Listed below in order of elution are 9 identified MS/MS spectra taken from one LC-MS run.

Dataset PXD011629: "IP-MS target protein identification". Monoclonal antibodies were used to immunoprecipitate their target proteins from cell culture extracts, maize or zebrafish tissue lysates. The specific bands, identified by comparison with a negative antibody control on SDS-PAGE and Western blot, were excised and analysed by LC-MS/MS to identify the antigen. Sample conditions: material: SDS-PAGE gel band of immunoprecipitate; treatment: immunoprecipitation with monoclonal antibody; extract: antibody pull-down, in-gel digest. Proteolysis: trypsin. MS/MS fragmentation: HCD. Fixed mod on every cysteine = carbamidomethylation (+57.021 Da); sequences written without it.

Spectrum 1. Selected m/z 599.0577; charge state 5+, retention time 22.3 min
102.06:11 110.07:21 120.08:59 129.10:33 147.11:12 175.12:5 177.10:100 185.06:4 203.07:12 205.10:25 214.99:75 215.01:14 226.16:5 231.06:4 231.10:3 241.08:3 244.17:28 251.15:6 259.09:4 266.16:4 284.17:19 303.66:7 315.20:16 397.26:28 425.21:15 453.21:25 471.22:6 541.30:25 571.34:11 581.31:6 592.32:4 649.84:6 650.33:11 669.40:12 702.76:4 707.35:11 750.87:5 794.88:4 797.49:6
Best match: GFEEEHKDSDDDSSDDEQEKKPEAPK (fairly high)
Elemental formula: C122H183N33O55 | Protein: Splicing factor 3B subunit 2 (SF3B2, Q13435)
Peak identities:
m/z 147.11: y1
m/z 244.17: y2
m/z 315.20: y3
m/z 541.30: y5
m/z 669.40: y6
m/z 797.49: y7
m/z 592.32: y10 2+
m/z 649.84: y11 2+
m/z 707.35: y12 2+
m/z 750.87: y13 2+
m/z 205.10: b2
m/z 702.76: b12 2+
m/z 129.10: y1-H2O
m/z 226.16: y2-H2O
m/z 177.10: a2
m/z 185.06: int(DS-H2O)
m/z 203.07: int(DS)
m/z 231.06: int(DD)
m/z 231.10: int(EE-CO)
m/z 241.08: int(EE-H2O)
m/z 259.09: int(EE)
m/z 266.16: int(HK)
m/z 102.06: immonium E
m/z 110.07: immonium H
m/z 120.08: immonium F

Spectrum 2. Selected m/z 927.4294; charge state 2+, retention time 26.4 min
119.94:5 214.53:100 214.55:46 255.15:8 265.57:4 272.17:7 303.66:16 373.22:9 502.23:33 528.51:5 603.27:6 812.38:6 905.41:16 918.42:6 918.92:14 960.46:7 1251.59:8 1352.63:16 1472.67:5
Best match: TERDTPGHGSGWAETPR (fairly high)
Elemental formula: C77H116N26O28 | Protein: Splicing factor 3B subunit 1 (SF3B1, O75533)
Peak identities:
m/z 272.17: y2
m/z 373.22: y3
m/z 960.46: y9
m/z 1251.59: y12
m/z 1352.63: y13
m/z 812.38: y15 2+
m/z 502.23: b4
m/z 603.27: b5
m/z 255.15: y2-NH3
m/z 918.42: p-H2O 2+
m/z 918.92: p-NH3 2+

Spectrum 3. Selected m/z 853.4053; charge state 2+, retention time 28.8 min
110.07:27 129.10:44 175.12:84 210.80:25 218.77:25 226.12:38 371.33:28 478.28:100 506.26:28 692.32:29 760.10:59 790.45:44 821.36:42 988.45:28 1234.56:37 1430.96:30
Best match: EVDKNWLEGEHHGR (fairly high)
Elemental formula: C73H108N24O24 | Protein: Vinexin (SORBS3, O60504)
Peak identities:
m/z 175.12: y1
m/z 506.26: y4
m/z 692.32: y6
m/z 821.36: y7
m/z 1234.56: y10
m/z 110.07: immonium H

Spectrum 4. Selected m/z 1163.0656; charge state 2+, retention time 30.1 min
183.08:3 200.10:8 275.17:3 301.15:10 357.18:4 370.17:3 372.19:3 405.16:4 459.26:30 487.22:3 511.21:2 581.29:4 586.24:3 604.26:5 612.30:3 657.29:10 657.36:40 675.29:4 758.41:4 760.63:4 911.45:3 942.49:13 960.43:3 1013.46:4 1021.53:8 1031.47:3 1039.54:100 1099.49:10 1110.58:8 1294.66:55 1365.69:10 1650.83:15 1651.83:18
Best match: AQTSTDAPTSAPSAPPSTPTPSAGK (high)
Elemental formula: C97H157N27O39 | Protein: SURP and G-patch domain-containing protein 1 (SUGP1, Q8IWZ8)
Peak identities:
m/z 275.17: y3
m/z 459.26: y5
m/z 657.36: y7
m/z 758.41: y8
m/z 942.49: y10
m/z 1039.54: y11
m/z 1110.58: y12
m/z 1294.66: y14
m/z 1365.69: y15
m/z 1650.83: y18
m/z 200.10: b2
m/z 301.15: b3
m/z 604.26: b6
m/z 675.29: b7
m/z 960.43: b10
m/z 1031.47: b11
m/z 1021.53: y11-H2O
m/z 183.08: b2-NH3
m/z 370.17: b4-H2O
m/z 586.24: b6-H2O
m/z 657.29: b7-H2O
m/z 1013.46: b11-H2O
m/z 357.18: int(APTS)
m/z 405.16: int(TSTD)
m/z 581.29: int(PPSTPT)
m/z 1651.83: y18 isotope

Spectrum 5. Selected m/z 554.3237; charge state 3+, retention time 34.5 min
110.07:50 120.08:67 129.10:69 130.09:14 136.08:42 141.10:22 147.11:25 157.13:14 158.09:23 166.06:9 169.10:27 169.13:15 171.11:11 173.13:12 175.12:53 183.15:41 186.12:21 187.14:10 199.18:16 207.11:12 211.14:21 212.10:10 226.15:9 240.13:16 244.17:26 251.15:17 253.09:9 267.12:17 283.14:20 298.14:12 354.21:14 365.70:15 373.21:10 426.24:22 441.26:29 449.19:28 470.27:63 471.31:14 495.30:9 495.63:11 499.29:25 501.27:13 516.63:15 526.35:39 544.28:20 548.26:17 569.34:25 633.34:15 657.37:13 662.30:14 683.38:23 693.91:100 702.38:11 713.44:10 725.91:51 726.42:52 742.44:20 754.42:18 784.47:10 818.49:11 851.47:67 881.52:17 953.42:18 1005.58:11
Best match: LPPKRPELPPTLM[+15.9949]R (fairly high)
Elemental formula: C75H129N21O19S | Protein: Kanadaptin (SLC4A1AP, Q9BWU0)
Peak identities:
m/z 175.12: y1
m/z 633.34: y5
m/z 365.70: y6 2+
m/z 725.91: y12 2+
m/z 516.63: y13 3+
m/z 211.14: b2
m/z 818.49: b7
m/z 158.09: y1-NH3
m/z 569.34: y5-CH4SO
m/z 1005.58: y9-CH4SO
m/z 693.91: y12-CH4SO 2+
m/z 183.15: a2
m/z 726.42: y12 2+ isotope

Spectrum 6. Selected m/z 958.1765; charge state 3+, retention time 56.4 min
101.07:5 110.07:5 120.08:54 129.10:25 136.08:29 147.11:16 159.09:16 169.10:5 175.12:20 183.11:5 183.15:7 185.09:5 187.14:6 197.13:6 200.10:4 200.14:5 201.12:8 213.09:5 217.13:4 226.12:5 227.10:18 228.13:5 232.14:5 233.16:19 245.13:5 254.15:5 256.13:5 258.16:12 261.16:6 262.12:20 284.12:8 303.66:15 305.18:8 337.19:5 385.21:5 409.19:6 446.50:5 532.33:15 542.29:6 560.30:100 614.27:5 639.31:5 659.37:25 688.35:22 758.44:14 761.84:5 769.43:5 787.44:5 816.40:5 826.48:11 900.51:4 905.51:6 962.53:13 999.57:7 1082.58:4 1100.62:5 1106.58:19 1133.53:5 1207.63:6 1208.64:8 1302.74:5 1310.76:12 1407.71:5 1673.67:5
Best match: AQKGAAFLSITTIYAETGSGFVVPSASAK (fairly high)
Elemental formula: C130H206N32O41 | Protein: 2,4-dienoyl-CoA reductase [(3E)-enoyl-CoA-producing], mitochondrial (DECR1, Q16698)
Peak identities:
m/z 147.11: y1
m/z 305.18: y3
m/z 560.30: y6
m/z 659.37: y7
m/z 758.44: y8
m/z 905.51: y9
m/z 962.53: y10
m/z 1106.58: y12
m/z 1207.63: y13
m/z 1407.71: y15
m/z 200.10: b2
m/z 787.44: b8
m/z 1302.74: b13
m/z 129.10: y1-H2O
m/z 200.14: y2-H2O
m/z 201.12: y2-NH3
m/z 542.29: y6-H2O
m/z 769.43: b8-H2O
m/z 185.09: int(PS)
m/z 197.13: int(VP)
m/z 233.16: int(FL-CO)
m/z 256.13: int(PSA)
m/z 261.16: int(FL)
m/z 101.07: immonium Q
m/z 120.08: immonium F
m/z 136.08: immonium Y
m/z 1208.64: y13 isotope

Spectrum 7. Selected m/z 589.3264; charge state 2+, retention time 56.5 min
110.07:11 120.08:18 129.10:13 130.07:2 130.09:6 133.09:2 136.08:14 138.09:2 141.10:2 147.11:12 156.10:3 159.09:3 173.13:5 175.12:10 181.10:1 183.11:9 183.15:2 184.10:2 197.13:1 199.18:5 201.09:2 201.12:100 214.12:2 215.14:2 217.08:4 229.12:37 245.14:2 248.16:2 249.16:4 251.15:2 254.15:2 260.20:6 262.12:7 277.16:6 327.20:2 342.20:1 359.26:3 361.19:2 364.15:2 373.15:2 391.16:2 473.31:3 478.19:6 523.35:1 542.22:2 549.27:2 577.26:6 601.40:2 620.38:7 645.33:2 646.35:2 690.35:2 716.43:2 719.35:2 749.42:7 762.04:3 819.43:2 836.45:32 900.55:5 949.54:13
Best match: DLLSEFNVLK (high)
Elemental formula: C54H88N12O17 | Protein: Proto-oncogene tyrosine-protein kinase receptor Ret (RET, P07949)
Peak identities:
m/z 147.11: y1
m/z 260.20: y2
m/z 359.26: y3
m/z 473.31: y4
m/z 620.38: y5
m/z 749.42: y6
m/z 836.45: y7
m/z 949.54: y8
m/z 229.12: b2
m/z 342.20: b3
m/z 129.10: y1-H2O
m/z 130.09: y1-NH3
m/z 819.43: y7-NH3
m/z 201.12: a2
m/z 214.12: int(NV)
m/z 217.08: int(SE)
m/z 262.12: int(FN)
m/z 327.20: int(NVL)
m/z 361.19: int(FNV)
m/z 364.15: int(SEF)
m/z 373.15: int(EFN-H2O)
m/z 391.16: int(EFN)
m/z 478.19: int(SEFN)
m/z 120.08: immonium F

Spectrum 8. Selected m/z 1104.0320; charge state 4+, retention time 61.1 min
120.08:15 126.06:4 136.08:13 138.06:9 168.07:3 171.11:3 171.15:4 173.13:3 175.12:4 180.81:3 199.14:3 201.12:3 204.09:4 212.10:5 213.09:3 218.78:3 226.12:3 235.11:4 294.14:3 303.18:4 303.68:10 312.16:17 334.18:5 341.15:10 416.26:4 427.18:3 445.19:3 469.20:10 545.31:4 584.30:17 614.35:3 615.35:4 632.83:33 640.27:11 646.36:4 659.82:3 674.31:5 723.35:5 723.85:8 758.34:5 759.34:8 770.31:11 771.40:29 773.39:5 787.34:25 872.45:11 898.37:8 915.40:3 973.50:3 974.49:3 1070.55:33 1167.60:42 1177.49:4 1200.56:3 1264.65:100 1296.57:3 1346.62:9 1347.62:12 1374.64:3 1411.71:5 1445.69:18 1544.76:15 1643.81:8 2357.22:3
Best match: VAYAQIDWHDFVVVETVDFQPNEQGNFPPPTTPEELGAR (fairly high)
Elemental formula: C201H290N50O63
Peak identities:
m/z 175.12: y1
m/z 303.18: y3
m/z 416.26: y4
m/z 545.31: y5
m/z 771.40: y7
m/z 872.45: y8
m/z 973.50: y9
m/z 1070.55: y10
m/z 1167.60: y11
m/z 584.30: y11 2+
m/z 1264.65: y12
m/z 632.83: y12 2+
m/z 1411.71: y13
m/z 171.11: b2
m/z 334.18: b3
m/z 646.36: b6
m/z 1346.62: b11
m/z 1445.69: b12
m/z 723.35: b12 2+
m/z 1544.76: b13
m/z 1643.81: b14
m/z 171.15: int(VV-CO)
m/z 173.13: int(TV-CO)
m/z 199.14: int(VV)
m/z 201.12: int(TV)
m/z 212.10: int(PN)
m/z 226.12: int(QP)
m/z 235.11: int(AY)
m/z 341.15: int(PNE)
m/z 445.19: int(ETVD)
m/z 469.20: int(QPNE)
m/z 640.27: int(PNEQGN)
m/z 120.08: immonium F
m/z 136.08: immonium Y
m/z 723.85: b12 2+ isotope
m/z 1347.62: b11 isotope

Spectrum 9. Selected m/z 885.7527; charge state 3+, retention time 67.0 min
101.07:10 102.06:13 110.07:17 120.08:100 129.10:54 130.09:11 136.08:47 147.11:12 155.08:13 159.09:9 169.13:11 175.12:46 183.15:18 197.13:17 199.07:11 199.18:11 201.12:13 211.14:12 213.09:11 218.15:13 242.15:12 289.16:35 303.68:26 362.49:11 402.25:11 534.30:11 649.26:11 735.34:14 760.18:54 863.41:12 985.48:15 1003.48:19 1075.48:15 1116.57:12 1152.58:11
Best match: ELHDIFTFLATEVEM[+15.9949]QGEM[+15.9949]INR (fairly high)
Elemental formula: C115H179N29O39S2 | Protein: Syntaxin-4 (STX4, Q12846)
Peak identities:
m/z 175.12: y1
m/z 289.16: y2
m/z 402.25: y3
m/z 735.34: y6
m/z 863.41: y7
m/z 1003.48: b8
m/z 1116.57: b9
m/z 1075.48: y9-CH4SO
m/z 985.48: b8-H2O
m/z 102.06: a1
m/z 101.07: immonium Q
m/z 110.07: immonium H
m/z 120.08: immonium F